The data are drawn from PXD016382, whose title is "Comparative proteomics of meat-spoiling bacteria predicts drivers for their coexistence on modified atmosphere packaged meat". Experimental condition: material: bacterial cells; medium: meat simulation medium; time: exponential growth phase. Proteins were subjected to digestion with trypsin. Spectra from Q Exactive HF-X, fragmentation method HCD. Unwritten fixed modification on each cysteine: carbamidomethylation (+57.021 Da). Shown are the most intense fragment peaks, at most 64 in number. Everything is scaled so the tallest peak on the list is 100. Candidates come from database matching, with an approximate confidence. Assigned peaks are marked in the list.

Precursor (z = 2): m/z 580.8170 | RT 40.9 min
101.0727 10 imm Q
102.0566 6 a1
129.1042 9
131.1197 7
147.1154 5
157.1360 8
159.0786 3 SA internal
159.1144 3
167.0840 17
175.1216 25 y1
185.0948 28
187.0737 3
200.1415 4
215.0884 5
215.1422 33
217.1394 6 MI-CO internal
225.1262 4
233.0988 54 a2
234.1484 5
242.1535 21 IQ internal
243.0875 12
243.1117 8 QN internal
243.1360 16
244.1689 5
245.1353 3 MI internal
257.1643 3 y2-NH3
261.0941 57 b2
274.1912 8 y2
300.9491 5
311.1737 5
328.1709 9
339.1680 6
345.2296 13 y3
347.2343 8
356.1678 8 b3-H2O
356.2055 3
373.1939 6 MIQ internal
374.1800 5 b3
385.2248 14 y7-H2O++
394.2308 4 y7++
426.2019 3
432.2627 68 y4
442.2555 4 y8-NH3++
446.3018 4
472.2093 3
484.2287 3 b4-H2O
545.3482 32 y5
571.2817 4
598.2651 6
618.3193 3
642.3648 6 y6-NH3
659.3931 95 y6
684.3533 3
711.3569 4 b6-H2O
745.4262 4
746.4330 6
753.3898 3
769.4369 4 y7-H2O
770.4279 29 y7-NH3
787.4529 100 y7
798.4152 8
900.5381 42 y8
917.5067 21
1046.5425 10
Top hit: EMIQNISAVR (confident)
Modified residues: none; Calculated mass: 1159.6019 Da; Mass error: +15.1 ppm; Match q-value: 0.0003; Observed mass: 1159.619 Da; Order taken from the database: E1-M2
Probable second peptide in the scan: IEGGDELVLSK, 2+, precursor 580.32. Ions: y1 147.12, y2 234.15, b2 243.14, y3 347.23, y4 446.30, b5 472.21, y9 917.51